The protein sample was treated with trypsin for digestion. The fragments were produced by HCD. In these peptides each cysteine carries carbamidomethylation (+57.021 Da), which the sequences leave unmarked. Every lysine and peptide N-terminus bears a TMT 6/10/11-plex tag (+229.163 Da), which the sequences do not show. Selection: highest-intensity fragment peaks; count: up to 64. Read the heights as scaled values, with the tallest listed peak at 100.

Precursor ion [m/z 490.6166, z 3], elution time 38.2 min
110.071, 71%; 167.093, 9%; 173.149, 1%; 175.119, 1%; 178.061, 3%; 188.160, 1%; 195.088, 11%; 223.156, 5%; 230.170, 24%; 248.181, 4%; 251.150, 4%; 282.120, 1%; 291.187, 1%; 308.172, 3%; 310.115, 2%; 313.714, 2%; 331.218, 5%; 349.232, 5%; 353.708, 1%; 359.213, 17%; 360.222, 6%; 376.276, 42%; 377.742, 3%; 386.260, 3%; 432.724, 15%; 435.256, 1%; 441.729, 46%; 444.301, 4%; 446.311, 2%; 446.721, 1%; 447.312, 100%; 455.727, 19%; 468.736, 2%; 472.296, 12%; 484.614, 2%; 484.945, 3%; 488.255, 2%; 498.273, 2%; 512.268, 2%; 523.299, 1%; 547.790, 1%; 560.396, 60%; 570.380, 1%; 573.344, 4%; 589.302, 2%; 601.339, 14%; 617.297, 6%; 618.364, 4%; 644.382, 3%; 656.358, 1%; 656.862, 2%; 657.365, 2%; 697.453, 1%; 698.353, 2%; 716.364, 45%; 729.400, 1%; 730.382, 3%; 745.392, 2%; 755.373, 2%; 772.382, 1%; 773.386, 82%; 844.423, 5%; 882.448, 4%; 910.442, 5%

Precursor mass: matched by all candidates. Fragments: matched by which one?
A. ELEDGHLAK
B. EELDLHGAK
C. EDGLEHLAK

Best fit: A
How many b and y ions does each candidate match? 16 for A, 10 for B and 11 for C.

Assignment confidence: 0.99
Assigned peaks: 376.276 (y1) | 447.312 (y2) | 560.396 (y3) | 697.453 (y4) | 349.232 (y4(2+)) | 377.742 (y5(2+)) | 435.256 (y6(2+)) | 359.213 (b1) | 472.296 (b2) | 601.339 (b3) | 716.364 (b4) | 773.386 (b5) | 910.442 (b6) | 455.727 (b6(2+)) | 512.268 (b7(2+)) | 547.790 (b8(2+)) | 698.353 (b4-H2O) | 755.373 (b5-H2O) | 446.721 (b6-H2O(2+)) | 331.218 (a1) | 444.301 (a2) | 573.344 (a3) | 745.392 (a5) | 882.448 (a6) | 484.614 (p-H2O(3+)) | 484.945 (p-NH3(3+)) | 167.093 (internal GH-CO) | 195.088 (internal GH) | 223.156 (internal HL-CO) | 251.150 (internal HL) | 308.172 (internal GHL) | 310.115 (internal DGH) | 110.071 (Imm-H) | 230.170 (intact tag)